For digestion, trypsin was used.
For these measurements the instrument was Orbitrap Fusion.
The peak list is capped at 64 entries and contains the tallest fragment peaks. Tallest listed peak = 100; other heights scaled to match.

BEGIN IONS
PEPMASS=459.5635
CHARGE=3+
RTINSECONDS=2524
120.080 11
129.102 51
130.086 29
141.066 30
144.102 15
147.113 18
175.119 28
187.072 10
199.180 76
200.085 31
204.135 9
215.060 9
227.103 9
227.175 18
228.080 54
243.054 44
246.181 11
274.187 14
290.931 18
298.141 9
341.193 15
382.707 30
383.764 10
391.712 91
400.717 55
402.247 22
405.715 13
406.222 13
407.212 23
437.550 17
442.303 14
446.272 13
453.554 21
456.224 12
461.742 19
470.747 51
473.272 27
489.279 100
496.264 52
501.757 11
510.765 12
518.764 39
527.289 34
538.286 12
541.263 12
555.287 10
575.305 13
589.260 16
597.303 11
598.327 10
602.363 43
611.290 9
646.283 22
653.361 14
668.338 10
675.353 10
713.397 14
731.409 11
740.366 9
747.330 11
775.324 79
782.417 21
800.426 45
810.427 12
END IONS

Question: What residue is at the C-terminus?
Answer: R (arginine).

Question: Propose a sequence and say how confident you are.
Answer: SSREEGELSQVR
Reliability: firm, 99%
Other contenders: -

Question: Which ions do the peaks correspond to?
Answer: y1 (175.119), y2 (274.187), y3 (402.247), y4 (489.279), b5 (589.260), y5 (602.363), b6 (646.283), y6-H2O (713.397), y6 (731.409), a7 (747.330), b7 (775.324)

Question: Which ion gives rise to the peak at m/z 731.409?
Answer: m/z 731.409: y6, the last 6 residues (ELSQVR), charge 1+.

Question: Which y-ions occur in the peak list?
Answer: y1, y2, y3, y4, y5 and y6.

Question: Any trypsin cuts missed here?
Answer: The missed-cleavage count is 1, with no cut after R3.